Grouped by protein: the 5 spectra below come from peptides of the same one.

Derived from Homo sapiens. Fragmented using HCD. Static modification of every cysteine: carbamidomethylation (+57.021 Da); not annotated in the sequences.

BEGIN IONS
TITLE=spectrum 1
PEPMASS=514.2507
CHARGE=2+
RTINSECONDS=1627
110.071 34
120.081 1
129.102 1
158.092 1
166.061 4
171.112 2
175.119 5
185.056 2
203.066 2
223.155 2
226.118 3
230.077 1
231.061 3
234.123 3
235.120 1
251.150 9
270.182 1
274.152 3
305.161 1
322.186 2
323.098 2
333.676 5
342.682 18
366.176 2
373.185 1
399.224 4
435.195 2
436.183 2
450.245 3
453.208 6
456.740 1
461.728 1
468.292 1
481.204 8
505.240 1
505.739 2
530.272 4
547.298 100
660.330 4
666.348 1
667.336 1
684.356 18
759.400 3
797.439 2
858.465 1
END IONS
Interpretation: DDIHPQFR
How sure: 99%
Assignments:
- 110.071: immonium H
- 120.081: immonium F
- 158.092: y1-NH3
- 175.119: y1
- 203.066: a2
- 223.155: int IH-CO
- 226.118: int PQ
- 231.061: b2
- 235.120: int HP
- 251.150: int IH
- 274.152: y4++
- 305.161: y2-NH3
- 322.186: y2
- 342.682: y5++
- 366.176: int DIH
- 373.185: int PQF
- 399.224: y6++
- 450.245: y3
- 453.208: a4
- 456.740: y7++
- 481.204: b4
- 505.240: precursor-H2O++
- 505.739: precursor-NH3++
- 530.272: y4-NH3
- 547.298: y4
- 667.336: y5-NH3
- 684.356: y5
- 797.439: y6

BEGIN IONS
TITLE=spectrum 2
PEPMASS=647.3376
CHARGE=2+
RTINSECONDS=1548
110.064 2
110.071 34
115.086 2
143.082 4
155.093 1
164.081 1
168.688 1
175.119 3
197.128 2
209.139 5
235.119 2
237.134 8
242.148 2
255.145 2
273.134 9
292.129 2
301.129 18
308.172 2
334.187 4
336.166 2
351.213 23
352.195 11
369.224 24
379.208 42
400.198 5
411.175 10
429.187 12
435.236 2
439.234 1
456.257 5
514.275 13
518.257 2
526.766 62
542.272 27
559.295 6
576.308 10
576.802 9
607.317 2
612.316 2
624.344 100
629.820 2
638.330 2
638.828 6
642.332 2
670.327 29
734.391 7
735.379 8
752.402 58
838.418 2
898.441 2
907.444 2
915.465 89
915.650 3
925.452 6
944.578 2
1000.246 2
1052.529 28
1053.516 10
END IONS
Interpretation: AAVHYQPASPPR
How sure: 99%
Assignments:
- 110.071: immonium H
- 115.086: a2
- 143.082: b2
- 175.119: y1
- 209.139: int VH-CO
- 237.134: int VH
- 242.148: b3
- 255.145: y2-NH3
- 273.134: int HY-CO
- 292.129: int YQ
- 301.129: int HY
- 308.172: int AVH
- 351.213: y3-H2O
- 352.195: y3-NH3
- 369.224: y3
- 379.208: b4
- 400.198: int VHY
- 429.187: int HYQ
- 439.234: y4-NH3
- 456.257: y4
- 514.275: a5
- 518.257: y9-NH3++
- 526.766: y9++
- 542.272: b5
- 607.317: y6-NH3
- 624.344: y6
- 638.330: precursor-H2O++
- 638.828: precursor-NH3++
- 642.332: a6
- 670.327: b6
- 734.391: y7-H2O
- 735.379: y7-NH3
- 752.402: y7
- 838.418: b8
- 898.441: y8-NH3
- 907.444: b9-H2O
- 915.465: y8
- 925.452: b9
- 1052.529: y9

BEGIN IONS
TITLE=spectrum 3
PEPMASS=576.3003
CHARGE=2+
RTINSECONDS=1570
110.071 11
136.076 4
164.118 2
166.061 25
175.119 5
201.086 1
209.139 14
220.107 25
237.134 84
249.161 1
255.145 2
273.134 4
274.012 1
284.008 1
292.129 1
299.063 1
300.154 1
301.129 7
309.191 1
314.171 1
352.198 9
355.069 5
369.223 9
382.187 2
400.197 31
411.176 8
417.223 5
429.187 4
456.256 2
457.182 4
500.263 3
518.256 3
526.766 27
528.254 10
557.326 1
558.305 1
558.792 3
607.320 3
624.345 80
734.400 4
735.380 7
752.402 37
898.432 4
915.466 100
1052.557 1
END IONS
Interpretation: VHYQPASPPR
How sure: 99%
Assignments:
- 110.071: immonium H
- 136.076: immonium Y
- 175.119: y1
- 209.139: a2
- 237.134: b2
- 255.145: y2-NH3
- 273.134: int HY-CO
- 292.129: int YQ
- 301.129: int HY
- 352.198: y3-NH3
- 369.223: y3
- 382.187: b3-H2O
- 400.197: b3
- 429.187: int HYQ
- 456.256: y4
- 500.263: a4
- 518.256: y9-NH3++
- 526.766: y9++
- 528.254: b4
- 607.320: y6-NH3
- 624.345: y6
- 734.400: y7-H2O
- 735.380: y7-NH3
- 752.402: y7
- 898.432: y8-NH3
- 915.466: y8

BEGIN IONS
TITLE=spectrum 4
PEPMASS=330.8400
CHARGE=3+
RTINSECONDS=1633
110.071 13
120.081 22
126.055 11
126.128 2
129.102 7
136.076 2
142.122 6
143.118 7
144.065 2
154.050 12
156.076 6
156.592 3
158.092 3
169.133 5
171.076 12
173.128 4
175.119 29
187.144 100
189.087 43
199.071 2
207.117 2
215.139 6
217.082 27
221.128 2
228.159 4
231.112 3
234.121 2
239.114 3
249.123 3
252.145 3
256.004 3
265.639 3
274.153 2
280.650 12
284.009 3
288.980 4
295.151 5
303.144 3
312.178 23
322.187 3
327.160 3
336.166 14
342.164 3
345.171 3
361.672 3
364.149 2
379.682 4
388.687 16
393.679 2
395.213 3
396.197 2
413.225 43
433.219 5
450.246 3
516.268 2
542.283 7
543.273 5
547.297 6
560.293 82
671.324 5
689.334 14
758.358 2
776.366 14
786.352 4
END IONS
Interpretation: TLSEFTHR
How sure: 90%
Assignments:
- 110.071: immonium H
- 120.081: immonium F
- 156.592: y2++
- 158.092: y1-NH3
- 175.119: y1
- 187.144: a2
- 189.087: int SE-CO
- 199.071: int SE-H2O
- 207.117: y3++
- 215.139: b2
- 217.082: int SE
- 221.128: int FT-CO
- 231.112: int FT-H2O
- 239.114: int TH
- 249.123: int FT
- 280.650: y4++
- 295.151: y2-NH3
- 312.178: y2
- 336.166: y5-H2O++
- 345.171: y5++
- 364.149: int SEF
- 379.682: y6-H2O++
- 388.687: y6++
- 395.213: y3-H2O
- 396.197: y3-NH3
- 413.225: y3
- 542.283: y4-H2O
- 560.293: y4
- 671.324: y5-H2O
- 689.334: y5
- 758.358: y6-H2O
- 776.366: y6

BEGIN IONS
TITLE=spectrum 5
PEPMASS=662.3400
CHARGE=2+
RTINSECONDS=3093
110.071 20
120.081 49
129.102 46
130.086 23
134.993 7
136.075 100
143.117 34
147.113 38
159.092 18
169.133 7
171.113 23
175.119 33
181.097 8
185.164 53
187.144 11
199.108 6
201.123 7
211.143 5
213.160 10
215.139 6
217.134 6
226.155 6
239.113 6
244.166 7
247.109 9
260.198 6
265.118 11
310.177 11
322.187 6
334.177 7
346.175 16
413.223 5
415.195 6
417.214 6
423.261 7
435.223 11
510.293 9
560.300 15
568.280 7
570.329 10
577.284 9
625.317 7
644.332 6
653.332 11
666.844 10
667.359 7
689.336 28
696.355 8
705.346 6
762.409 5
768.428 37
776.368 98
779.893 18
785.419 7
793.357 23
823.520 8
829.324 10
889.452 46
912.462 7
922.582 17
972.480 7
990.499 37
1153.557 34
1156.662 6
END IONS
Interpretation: AVYTLSEFTHR
How sure: 99%
Assignments:
- 110.071: immonium H
- 120.081: immonium F
- 136.075: immonium Y
- 143.117: a2
- 171.113: b2
- 175.119: y1
- 187.144: int TL-CO
- 201.123: int LS
- 215.139: int TL
- 239.113: int TH
- 247.109: int YT-H2O
- 265.118: int YT
- 334.177: b3
- 413.223: y3
- 417.214: b4-H2O
- 435.223: b4
- 568.280: y9-H2O++
- 577.284: y9++
- 653.332: precursor-H2O++
- 689.336: y5
- 776.368: y6
- 889.452: y7
- 972.480: y8-H2O
- 990.499: y8
- 1153.557: y9

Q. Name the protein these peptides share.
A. Protein N-terminal glutamine amidohydrolase (NTAQ1, Q96HA8).

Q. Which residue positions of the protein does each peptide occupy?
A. AAVHYQPASPPR (7-18), VHYQPASPPR (9-18), DDIHPQFR (120-127), AVYTLSEFTHR (189-199), TLSEFTHR (192-199).

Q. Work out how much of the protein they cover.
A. Residue count: 31 covered of 205 total (15%).